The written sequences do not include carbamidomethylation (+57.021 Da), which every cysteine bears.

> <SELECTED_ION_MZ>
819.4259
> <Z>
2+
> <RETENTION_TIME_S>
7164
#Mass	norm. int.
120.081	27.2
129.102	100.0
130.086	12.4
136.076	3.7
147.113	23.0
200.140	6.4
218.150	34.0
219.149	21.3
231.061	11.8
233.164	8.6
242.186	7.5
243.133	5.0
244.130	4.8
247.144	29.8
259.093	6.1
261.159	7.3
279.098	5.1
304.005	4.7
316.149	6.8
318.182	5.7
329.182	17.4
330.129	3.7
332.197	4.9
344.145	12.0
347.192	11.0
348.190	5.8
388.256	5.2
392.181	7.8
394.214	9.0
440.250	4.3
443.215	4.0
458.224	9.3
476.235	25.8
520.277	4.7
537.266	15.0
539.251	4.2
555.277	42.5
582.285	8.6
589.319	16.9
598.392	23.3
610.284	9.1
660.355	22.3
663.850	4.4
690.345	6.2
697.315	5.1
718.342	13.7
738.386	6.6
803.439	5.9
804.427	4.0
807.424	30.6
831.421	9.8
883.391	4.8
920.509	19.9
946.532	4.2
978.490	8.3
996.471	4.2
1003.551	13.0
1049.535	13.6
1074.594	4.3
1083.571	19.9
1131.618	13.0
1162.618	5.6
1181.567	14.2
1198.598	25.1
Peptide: (-17.03)-QSLKDYLFAIEEAK
Certainty: very high
Alternative assignments: none close
Theoretical neutral mass: 1636.8348 Da | Intensity explained: 74% | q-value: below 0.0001 | From protein: Threonine--tRNA ligase (thrS, A0AAI8QHB7) | Protein's organism: Helicobacter cinaedi | Precursor neutral mass: 1636.837 Da
Fragment annotation:
| m/z | ion |
|---|---|
| 129.102 | y1-18 |
| 555.277 | b5 |
| 218.150 | y2 |
| 807.424 | y7 |
| 120.081 | immonium F |
| 476.235 | y4 |
| 1198.598 | y10 |
| 147.113 | y1 |
| 660.355 | y6 |
| 1083.571 | y9 |
| 920.509 | y8 |
| 329.182 | y3-18 |
| 589.319 | y5 |
| 537.266 | b5-18 |
| 1181.567 | y10-17 |
| 718.342 | b6 |
| 1049.535 | b9 |
| 130.086 | y1-17 |
| 347.192 | y3 |
| 831.421 | b7 |
| 458.224 | y4-18 |
| 233.164 | int. LF-28 |
| 978.490 | b8 |
| 392.181 | int. DYL |
| 242.186 | int. LK |
| 261.159 | int. LF |
| 200.140 | y2-18 |
| 690.345 | a6 |
| 259.093 | int. EE |
| 1162.618 | b10 |
| 279.098 | int. DY |
| 243.133 | int. IE |
| 332.197 | int. LFA |
| 244.130 | int. KD |
| 520.277 | int. LKDY |
| 663.850 | y11^2+ |
| 440.250 | b4 |
| 539.251 | int. DYLF |
| 443.215 | int. AIEE |
| 330.129 | int. EEA |
| 136.076 | immonium Y |

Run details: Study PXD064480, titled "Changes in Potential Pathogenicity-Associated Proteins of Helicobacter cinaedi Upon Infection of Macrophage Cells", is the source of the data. The origin of the sample is Helicobacter cinaedi CCUG 18818 = ATCC BAA-847. Digestion was done with trypsin. Mass spectrometer used: Q Exactive HF.